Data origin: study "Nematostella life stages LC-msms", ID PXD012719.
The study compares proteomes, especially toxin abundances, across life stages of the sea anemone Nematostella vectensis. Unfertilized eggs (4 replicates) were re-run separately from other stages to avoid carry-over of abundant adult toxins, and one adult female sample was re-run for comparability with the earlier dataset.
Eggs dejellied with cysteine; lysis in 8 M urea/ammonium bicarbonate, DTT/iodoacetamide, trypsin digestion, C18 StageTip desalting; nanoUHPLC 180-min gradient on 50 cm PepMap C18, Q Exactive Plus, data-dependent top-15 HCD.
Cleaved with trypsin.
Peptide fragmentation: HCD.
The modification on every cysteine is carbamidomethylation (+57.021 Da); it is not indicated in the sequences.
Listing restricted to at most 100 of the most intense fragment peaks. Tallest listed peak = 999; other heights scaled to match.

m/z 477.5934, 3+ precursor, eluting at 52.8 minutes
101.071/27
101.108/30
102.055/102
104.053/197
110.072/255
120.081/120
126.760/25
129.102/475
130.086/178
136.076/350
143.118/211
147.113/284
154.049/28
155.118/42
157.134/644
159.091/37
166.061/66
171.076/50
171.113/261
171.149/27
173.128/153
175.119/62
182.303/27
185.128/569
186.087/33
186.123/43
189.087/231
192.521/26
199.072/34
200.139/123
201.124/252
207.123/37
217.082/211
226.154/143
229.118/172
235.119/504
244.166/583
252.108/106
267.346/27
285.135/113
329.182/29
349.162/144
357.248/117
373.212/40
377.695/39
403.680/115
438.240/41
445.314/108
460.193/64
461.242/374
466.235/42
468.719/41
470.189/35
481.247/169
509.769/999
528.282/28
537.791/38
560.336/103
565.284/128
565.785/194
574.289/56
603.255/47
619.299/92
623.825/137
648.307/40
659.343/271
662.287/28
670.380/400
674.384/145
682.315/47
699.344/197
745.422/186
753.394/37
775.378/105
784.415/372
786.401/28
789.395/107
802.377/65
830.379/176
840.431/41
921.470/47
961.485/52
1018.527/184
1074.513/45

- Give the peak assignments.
  147.113: y1
244.166: y2
357.248: y3
670.380: y6
784.415: y7
921.470: y8
461.242: y8 2+
1018.527: y9
509.769: y9 2+
574.289: y10 2+
623.825: y11 2+
659.343: y12 2+
185.128: b2
1074.513: b10
129.102: y1-H2O
130.086: y1-NH3
226.154: y2-H2O
565.284: y10-H2O 2+
840.431: b8-H2O
157.134: a2
143.118: int(AV-CO)
171.113: int(AV)
189.087: int(SE-CO)
199.072: int(SE-H2O)
201.124: int(VE-CO)
207.123: int(PH-CO)
217.082: int(SE)
229.118: int(VE)
235.119: int(PH)
252.108: int(HN)
349.162: int(PHN)
662.287: int(PHNPSE)
101.108: K immonium
102.055: E immonium
110.072: H immonium

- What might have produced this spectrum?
  IAVEPHNPSELPK [very high, 99%]

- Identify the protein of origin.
  116 kDa U5 small nuclear ribonucleoprotein component (NEMVEDRAFT_v1g189775, A7SGZ8), residues 593 to 605.

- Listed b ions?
  b2 and b10.

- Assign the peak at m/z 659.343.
  m/z 659.343 represents y12 2+, namely the last 12 residues (AVEPHNPSELPK), charge 2+.